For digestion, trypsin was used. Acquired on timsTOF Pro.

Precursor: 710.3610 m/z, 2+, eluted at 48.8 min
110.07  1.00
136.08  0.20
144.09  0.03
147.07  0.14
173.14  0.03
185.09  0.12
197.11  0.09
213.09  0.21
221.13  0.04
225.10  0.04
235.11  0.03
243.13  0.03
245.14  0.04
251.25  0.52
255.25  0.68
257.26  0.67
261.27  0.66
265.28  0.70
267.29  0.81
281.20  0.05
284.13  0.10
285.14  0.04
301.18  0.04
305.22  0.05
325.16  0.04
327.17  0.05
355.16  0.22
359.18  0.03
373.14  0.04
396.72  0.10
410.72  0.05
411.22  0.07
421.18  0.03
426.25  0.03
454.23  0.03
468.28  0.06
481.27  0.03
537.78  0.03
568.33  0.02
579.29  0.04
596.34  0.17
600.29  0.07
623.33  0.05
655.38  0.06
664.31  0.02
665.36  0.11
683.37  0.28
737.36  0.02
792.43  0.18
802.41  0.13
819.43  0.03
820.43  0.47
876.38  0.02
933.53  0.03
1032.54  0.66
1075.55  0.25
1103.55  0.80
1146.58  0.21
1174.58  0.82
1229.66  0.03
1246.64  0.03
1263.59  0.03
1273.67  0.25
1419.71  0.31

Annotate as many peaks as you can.
147.07 [y1], 600.29 [y6], 737.36 [y7], 468.28 [b1], 596.34 [b2], 683.37 [b3], 820.43 [b4], 1103.55 [b7], 1174.58 [b8], 1273.67 [b9], 665.36 [b3-H2O], 802.41 [b4-H2O], 579.29 [b8-NH3^2+], 655.38 [a3], 792.43 [a4], 1075.55 [a7], 1146.58 [a8], 1419.71 [precursor], 284.13 [internal PDA], 355.16 [internal PDAA], 421.18 [internal HPDA], 454.23 [internal PDAAV], 110.07 [imm H], 136.08 [imm Y], 305.22 [tag ion]

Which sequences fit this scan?
[+304.2071]-YQSHPDAAVQ (0.99)

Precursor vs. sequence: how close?
Calculated m/z 710.3630 implies an error of -2.8 ppm.

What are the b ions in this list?
b1, b2, b3, b4, b7, b8 and b9.